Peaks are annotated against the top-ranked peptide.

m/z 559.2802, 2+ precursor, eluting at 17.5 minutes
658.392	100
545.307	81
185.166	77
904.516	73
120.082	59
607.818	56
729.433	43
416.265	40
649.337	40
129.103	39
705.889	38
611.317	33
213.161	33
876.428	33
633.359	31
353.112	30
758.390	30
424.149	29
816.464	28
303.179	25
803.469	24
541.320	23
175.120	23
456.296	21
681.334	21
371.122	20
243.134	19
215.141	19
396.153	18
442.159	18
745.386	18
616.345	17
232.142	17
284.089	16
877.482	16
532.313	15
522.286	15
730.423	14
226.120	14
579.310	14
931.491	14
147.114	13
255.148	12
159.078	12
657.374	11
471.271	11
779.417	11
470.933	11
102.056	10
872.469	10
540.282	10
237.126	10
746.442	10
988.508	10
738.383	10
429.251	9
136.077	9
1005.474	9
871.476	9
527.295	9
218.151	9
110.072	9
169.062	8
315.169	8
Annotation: 175.120 y1 +R, 232.142 y2 +G, 303.179 y3 +A, 416.265 y4 +L, 545.307 y5 +E, 658.392 y6 +L, 729.433 y7 +A, 816.464 y8 +S, 931.491 y9 +D, 988.508 y10 +G, 527.295 y5-H2O, 169.062 b2-H2O, 284.089 b3-H2O, 371.122 b4-H2O, 442.159 b5-H2O, 102.056 a1, 159.078 a2
Interpretation: EGDSALELAGR
Probability correct: 99%
Mods: none | Chemical formula: C45H76N14O19 | Theoretical neutral mass: 1116.5411 Da | Error: +4.2 ppm | Explained intensity: 31% | Protein: Prephenate dehydrogenase (DEACI_2592, A0A8S0X5Y1) | Residues: 221-231 | Residues whose order the peaks leave open: none
Another precursor seems to contribute: LVTGLTASGVAK/2 at m/z 558.84, with 147.114 y1, 213.161 b2, 218.151 y2, 532.313 y6, 633.359 y7, 746.442 y8, 803.469 y9, 904.516 y10

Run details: The sample material stems from Acididesulfobacillus acetoxydans. Experimental condition: strain: DSM 29876; material: cells; medium: anoxic basal medium with glycerol and yeast extract; time: mid-exponential phase; treatment: sulfate as electron acceptor (20 mM sulfate). Enzyme used for proteolysis: trypsin. Setup: Orbitrap Exploris 480, HCD.